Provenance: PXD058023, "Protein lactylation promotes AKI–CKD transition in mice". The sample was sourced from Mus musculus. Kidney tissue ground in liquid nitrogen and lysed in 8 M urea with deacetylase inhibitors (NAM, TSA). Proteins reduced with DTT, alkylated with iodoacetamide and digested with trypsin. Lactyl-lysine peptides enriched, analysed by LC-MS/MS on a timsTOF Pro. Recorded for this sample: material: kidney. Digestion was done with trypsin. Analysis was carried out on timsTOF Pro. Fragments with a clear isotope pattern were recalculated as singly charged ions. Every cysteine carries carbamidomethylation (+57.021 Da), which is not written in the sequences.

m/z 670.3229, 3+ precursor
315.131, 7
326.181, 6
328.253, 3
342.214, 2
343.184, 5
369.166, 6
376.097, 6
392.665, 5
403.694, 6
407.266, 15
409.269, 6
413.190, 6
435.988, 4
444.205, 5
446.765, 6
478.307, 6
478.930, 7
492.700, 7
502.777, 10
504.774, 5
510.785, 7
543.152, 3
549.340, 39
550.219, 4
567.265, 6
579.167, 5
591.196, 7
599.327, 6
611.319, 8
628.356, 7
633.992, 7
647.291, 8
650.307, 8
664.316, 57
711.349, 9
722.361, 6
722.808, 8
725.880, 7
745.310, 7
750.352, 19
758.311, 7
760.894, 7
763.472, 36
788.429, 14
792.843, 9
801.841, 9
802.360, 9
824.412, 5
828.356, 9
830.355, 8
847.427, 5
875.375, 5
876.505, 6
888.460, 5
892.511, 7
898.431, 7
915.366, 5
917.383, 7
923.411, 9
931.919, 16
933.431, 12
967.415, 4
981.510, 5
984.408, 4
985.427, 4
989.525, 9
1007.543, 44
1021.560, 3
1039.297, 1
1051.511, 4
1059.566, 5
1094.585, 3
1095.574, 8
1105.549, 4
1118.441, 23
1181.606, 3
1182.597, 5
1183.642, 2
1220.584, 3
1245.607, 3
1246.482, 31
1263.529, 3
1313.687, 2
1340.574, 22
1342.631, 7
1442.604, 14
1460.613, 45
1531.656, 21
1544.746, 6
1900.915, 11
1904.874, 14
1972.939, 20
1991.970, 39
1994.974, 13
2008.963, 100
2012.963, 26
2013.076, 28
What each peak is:
- y3 +FLK, 407.27
- y4 +A, 478.31
- y5 +A, 549.34
- y6 +K[hydroxyisobutyryl], 763.47
- y7 +E, 892.51
- y7++, 446.77
- y8 +D, 1007.54
- y9 +S, 1094.59
- y10 +S, 1181.61
- y13++ +GTC, 750.35
- b5, 567.27
- b7 +TC, 828.36
- b8 +S, 915.37
- b11 +SDE, 1246.48
- b12 +K[hydroxyisobutyryl], 1460.61
- b13 +A, 1531.66
- b14++ +A, 801.84
- b15++ +F, 875.38
- b16++ +L, 931.92
- y8-H2O, 989.53
- y15-H2O++, 847.43
- b6-H2O, 650.31
- b9-H2O, 984.41
- b9-H2O++, 492.70
- b10-H2O++, 550.22
- b12-H2O, 1442.60
- b14-H2O++, 792.84
- b16-NH3++, 923.41
- a3, 369.17
- prec-H2O+++, 664.32
Candidate: CHVIGTCSSDEK[hydroxyisobutyryl]AAFLK (confidence 0.90)
Mods: hydroxyisobutyrylation on K12
Chemical formula: C85H137N23O29S2
Error: +3.7 ppm
Intensity explained: 42%
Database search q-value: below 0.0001
From protein: Prostaglandin reductase-3 (Ptgr3, Q8BGC4)
Precursor neutral mass: 2007.947 Da